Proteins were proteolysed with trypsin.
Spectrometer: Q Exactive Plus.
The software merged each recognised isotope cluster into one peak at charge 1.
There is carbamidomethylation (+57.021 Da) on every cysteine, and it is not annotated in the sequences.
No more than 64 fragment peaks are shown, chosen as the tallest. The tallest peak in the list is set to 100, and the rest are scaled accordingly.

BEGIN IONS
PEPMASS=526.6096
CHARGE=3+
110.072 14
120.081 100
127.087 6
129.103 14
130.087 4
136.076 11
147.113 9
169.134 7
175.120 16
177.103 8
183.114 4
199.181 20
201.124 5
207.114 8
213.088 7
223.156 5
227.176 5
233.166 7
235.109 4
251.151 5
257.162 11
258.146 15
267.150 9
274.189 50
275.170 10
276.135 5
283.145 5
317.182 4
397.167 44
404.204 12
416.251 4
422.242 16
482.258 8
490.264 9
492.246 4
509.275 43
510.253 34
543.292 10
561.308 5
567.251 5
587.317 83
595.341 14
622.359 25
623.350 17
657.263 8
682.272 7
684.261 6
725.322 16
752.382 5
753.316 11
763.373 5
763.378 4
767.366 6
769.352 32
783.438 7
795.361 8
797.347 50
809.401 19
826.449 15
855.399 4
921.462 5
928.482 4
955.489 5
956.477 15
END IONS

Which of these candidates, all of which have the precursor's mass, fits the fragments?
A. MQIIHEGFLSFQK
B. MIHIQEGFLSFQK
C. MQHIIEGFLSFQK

Answer: C
Tally of matched b and y ions: 10 for A, 10 for B and 12 for C.

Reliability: 0.99
Marked peaks:
- y1, 147.113
- y2, 275.170
- y3, 422.242
- y4, 509.275
- y5, 622.359
- y7, 826.449
- y8, 955.489
- b3, 397.167
- b4, 510.253
- b6, 752.382
- b7, 809.401
- b8, 956.477
- y1-18, 129.103
- y1-17, 130.087
- y2-18, 257.162
- y2-17, 258.146
- b4-18, 492.246
- a4, 482.258
- internal-LS-18, 183.114
- internal-II-28, 199.181
- internal-LS, 201.124
- internal-SF-28, 207.114
- internal-HI-28, 223.156
- internal-II, 227.176
- internal-SF, 235.109
- internal-HI, 251.151
- internal-FQ, 276.135
- Imm-H, 110.072
- Imm-F, 120.081